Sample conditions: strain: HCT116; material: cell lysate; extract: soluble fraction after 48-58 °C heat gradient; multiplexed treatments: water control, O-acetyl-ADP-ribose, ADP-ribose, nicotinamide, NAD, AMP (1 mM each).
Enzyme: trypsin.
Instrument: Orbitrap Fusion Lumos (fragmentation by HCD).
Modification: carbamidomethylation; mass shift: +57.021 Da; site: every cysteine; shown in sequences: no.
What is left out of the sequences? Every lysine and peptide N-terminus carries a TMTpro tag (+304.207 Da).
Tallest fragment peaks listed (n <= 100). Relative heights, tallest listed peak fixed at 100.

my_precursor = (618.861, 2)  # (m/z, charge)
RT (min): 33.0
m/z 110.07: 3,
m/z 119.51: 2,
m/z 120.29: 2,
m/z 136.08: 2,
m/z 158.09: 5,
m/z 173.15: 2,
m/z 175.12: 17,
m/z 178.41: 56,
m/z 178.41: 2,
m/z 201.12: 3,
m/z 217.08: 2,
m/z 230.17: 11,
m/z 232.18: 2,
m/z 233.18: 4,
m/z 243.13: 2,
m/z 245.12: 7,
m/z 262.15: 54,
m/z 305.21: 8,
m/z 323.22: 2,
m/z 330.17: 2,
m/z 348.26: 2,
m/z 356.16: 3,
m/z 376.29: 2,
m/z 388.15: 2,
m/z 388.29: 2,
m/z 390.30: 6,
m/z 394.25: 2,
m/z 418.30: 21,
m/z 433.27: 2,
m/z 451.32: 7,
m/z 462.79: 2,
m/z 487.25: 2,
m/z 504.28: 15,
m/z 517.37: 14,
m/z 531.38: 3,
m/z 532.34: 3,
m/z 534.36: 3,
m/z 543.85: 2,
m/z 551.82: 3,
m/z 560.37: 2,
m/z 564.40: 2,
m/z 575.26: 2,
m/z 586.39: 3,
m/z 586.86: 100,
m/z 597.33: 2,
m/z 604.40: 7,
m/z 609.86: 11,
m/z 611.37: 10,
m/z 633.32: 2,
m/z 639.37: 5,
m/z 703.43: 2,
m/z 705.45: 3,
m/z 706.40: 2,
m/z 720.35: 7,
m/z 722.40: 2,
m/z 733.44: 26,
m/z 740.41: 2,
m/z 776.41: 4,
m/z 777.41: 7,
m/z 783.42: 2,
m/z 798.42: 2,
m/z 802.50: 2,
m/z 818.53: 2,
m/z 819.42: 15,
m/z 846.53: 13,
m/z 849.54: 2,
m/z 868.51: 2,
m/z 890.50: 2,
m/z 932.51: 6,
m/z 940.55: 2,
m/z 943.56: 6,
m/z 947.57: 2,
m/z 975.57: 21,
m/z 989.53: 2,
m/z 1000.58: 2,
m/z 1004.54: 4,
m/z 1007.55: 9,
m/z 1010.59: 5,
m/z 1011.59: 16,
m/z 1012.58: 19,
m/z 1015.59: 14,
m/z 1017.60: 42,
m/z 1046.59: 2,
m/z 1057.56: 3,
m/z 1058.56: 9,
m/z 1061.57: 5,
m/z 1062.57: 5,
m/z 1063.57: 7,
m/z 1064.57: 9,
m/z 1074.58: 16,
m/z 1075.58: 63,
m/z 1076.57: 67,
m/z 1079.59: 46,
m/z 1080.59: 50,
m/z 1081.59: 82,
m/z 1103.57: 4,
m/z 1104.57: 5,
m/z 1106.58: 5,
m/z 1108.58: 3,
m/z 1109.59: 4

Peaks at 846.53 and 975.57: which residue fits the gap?
The step is 129.04; glutamate (E) has residue mass 129.04 and matches it.

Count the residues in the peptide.
The peptide is 8 residues long.

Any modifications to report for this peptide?
None.

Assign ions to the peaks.
158.09 = y1-NH3, 175.12 = y1, 245.12 = y2-NH3, 262.15 = y2, 305.21 = tag ion, 330.17 = internal-SEL, 390.30 = a1, 418.30 = b1, 487.25 = y4-NH3, 504.28 = y4, 517.37 = b2, 586.39 = b3-H2O, 604.40 = b3, 609.86 = p-H2O 2+, 633.32 = y5, 705.45 = a4, 720.35 = y6, 733.44 = b4, 818.53 = a5, 819.42 = y7, 846.53 = b5, 947.57 = a6, 975.57 = b6

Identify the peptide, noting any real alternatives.
LVSELESR, almost certain, 99%